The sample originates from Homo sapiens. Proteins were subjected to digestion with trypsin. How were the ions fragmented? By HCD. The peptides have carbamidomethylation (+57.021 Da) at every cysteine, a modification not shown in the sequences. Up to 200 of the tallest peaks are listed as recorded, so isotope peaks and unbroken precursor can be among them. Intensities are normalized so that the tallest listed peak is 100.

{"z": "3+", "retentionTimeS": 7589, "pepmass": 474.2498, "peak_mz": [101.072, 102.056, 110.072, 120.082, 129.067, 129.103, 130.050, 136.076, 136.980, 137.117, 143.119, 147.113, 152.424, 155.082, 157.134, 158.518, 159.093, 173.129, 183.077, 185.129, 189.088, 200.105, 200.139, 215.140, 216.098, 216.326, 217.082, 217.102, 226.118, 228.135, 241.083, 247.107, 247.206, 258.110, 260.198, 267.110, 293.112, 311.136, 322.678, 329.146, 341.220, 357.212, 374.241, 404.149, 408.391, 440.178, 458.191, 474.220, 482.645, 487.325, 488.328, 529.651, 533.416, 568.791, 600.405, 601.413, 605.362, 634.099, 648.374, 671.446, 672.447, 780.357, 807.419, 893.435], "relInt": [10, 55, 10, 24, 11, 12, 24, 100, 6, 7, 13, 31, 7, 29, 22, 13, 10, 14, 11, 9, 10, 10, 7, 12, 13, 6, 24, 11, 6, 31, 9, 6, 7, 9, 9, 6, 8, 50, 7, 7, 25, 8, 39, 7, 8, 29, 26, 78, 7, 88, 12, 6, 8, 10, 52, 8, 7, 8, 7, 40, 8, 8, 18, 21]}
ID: QAQ(+0.98)EYEALLNIK (confidence 70%); Q(+0.98)AQEYEALLNIK (confidence 25%)
Protein match: Keratin, type I cytoskeletal 18 (KRT18, P05783)
Protein positions: 359-370
Protein's organism: Homo sapiens
Measured neutral mass: 1419.728 Da
Explained peaks (top candidate):
ion	m/z
a1	101.07
immonium E	102.06
y1-18	129.10
immonium Y	136.08
y1	147.11
internal-AL-28	157.13
b2-17	183.08
internal-AL	185.13
b2	200.11
internal-LN-28	200.14
internal-LN	228.14
y2	260.20
internal-EY	293.11
b3-18	311.14
b3	329.15
internal-LLN	341.22
y3-17	357.21
y3	374.24
b4-18	440.18
b4	458.19
y4	487.33
y4 13C	488.33
y5	600.41
y5 13C	601.41
y6	671.45
y6 13C	672.45